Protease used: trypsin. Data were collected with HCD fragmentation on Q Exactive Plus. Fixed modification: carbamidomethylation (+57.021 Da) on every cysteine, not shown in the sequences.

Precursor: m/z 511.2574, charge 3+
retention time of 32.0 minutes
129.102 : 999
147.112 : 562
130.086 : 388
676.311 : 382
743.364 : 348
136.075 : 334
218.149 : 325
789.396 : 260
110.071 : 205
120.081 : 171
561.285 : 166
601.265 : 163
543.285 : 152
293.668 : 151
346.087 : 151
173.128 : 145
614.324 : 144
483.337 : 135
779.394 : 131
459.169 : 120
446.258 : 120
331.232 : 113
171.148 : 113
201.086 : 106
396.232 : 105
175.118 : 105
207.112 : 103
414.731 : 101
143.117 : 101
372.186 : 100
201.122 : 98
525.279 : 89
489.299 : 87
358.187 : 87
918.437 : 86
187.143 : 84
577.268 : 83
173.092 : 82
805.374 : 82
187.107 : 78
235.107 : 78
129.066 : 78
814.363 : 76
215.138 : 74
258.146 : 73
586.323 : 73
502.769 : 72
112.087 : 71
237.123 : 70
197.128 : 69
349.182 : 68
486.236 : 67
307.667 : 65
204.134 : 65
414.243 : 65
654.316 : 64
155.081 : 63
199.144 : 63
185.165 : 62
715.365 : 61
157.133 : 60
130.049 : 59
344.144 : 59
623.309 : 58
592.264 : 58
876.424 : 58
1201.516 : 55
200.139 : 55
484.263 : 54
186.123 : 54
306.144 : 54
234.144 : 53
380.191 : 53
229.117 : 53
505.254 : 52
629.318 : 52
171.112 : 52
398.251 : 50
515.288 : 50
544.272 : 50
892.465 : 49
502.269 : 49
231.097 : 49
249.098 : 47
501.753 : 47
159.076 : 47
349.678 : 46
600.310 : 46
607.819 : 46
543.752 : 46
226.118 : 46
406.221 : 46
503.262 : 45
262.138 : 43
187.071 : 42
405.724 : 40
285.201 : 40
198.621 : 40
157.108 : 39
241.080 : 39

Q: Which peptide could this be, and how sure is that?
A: RKEEAELN(deam)DDLAK
Certainty: firm, 99%
Could also be: none

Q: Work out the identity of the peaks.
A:
129.102,y1-18
147.112,y1
130.086,y1-17
676.311,y6
743.364,b6
218.149,y2
789.396,y7
561.285,y5
601.265,b10^2
543.285,b4
346.087,int N(deam)DD
614.324,b5
459.169,int EEAE
446.258,y4
331.232,y3
396.232,b3-18
372.186,b6^2
201.122,y2-17
525.279,b4-18
918.437,y8
586.323,a5
112.087,Imm-R-17
486.236,b8^2
307.667,b5^2
414.243,b3
715.365,a6
344.144,int LN(deam)D
592.264,b10-18^2
1201.516,b10
200.139,y2-18
505.254,p-18^3
515.288,a4
543.752,b9^2
285.201,b2
198.621,b3-18^2

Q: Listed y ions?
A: y1, y2, y3, y4, y5, y6, y7 and y8.

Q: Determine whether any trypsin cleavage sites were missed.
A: 2 skipped, after R1 and K2.

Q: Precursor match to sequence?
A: The calculated value is m/z 511.2581, and the resulting error is -1.4 ppm.

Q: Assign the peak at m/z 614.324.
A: The ion b5 accounts for m/z 614.324: the first 5 residues (RKEEA), charge 1+.